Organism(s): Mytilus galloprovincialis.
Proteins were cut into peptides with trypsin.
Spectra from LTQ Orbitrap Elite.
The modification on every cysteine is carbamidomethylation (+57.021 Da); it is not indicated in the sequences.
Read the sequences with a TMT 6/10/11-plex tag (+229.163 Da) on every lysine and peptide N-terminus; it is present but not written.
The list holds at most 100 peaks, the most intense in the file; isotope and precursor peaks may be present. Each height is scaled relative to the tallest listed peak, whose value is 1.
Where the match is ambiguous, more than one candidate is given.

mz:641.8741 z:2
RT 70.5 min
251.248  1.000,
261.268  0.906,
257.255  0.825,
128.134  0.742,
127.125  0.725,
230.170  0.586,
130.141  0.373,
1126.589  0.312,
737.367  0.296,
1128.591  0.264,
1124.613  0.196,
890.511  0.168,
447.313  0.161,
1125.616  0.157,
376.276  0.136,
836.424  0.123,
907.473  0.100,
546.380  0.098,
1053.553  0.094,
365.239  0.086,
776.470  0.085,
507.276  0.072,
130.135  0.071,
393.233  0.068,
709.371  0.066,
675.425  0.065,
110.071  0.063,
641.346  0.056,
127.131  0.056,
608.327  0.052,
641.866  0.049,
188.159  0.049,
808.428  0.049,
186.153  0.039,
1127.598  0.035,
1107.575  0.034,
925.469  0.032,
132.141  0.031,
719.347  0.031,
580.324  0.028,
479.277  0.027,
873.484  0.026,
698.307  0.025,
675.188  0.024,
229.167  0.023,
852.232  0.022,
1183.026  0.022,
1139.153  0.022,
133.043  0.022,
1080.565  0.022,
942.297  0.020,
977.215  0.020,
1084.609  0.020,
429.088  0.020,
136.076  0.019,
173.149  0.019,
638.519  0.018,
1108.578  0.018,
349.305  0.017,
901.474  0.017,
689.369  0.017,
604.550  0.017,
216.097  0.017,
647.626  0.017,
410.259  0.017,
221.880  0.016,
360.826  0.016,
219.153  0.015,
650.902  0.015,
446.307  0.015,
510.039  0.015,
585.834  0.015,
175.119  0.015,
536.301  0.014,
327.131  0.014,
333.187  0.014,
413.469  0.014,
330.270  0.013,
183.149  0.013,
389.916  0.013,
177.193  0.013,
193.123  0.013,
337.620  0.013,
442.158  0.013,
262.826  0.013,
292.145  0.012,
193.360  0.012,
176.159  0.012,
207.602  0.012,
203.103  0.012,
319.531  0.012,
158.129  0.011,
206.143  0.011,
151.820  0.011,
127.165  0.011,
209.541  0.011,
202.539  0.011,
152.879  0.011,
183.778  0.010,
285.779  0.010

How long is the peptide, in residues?
7 residues.

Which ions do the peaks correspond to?
y1 +K = 376.276, y2 +A = 447.313, y3 +V = 546.380, y4 +E = 675.425, y5 +T = 776.470, y6 +N = 890.511, b1 +Y = 393.233, b2 +N = 507.276, b3 +T = 608.327, b4 +E = 737.367, b6 +VA = 907.473, y6-NH3 = 873.484, a1 = 365.239, a2 = 479.277, a3 = 580.324, a4 = 709.371, immonium Y = 136.076, intact tag = 230.170, tag reporter = 127.125, tag reporter = 127.131, tag reporter = 128.134, tag reporter = 130.135, tag reporter = 130.141

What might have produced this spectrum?
YNTEVAK, probability 99%

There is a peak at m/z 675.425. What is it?
The peak at m/z 675.425 is assigned to y4, which represents the last 4 residues (EVAK), charge 1+.